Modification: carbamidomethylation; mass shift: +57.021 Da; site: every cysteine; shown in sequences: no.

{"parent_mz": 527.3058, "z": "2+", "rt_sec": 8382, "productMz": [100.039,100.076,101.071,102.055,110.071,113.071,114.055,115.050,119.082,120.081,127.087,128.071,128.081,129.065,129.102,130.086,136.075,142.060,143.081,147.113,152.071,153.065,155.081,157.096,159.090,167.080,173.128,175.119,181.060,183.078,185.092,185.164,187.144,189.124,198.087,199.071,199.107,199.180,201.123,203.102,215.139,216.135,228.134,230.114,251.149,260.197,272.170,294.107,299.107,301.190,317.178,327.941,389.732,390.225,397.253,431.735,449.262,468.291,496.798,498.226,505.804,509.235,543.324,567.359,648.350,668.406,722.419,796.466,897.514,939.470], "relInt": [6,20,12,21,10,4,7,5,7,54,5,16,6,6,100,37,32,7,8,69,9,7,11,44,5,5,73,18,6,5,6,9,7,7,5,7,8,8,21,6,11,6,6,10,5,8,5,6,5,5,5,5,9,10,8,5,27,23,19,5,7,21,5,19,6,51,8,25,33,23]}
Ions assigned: imm. Q 101.07, imm. H 110.07, a(1) 129.10, y(1)-NH3 130.09, y(1) 147.11, b(1) 157.10, int(TV-CO) 173.13, int(TV) 201.12, int(TQ) 230.11, int(HL) 251.15, y(2) 260.20, y(7)-H2O^2 389.73, y(7)-NH3^2 390.23, y(3) 397.25, y(8)^2 449.26, y(4) 468.29, y(5) 567.36, y(6) 668.41, y(7) 796.47, y(8) 897.51
Interpretation: (+43.01)-LTQTVAHLK [99%]
Chemical formula: C46H80N14O14 | Monoisotopic mass: 1052.5978 Da | Mass error: -0.8 ppm | Protein match: Ubiquitin-like protein ISG15 (ISG15, P05161) | Neutral mass: 1052.597 Da | Stretches of unproven order: none

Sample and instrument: The sample material stems from Homo sapiens. The sample was digested using trypsin. Fragmentation was done with HCD.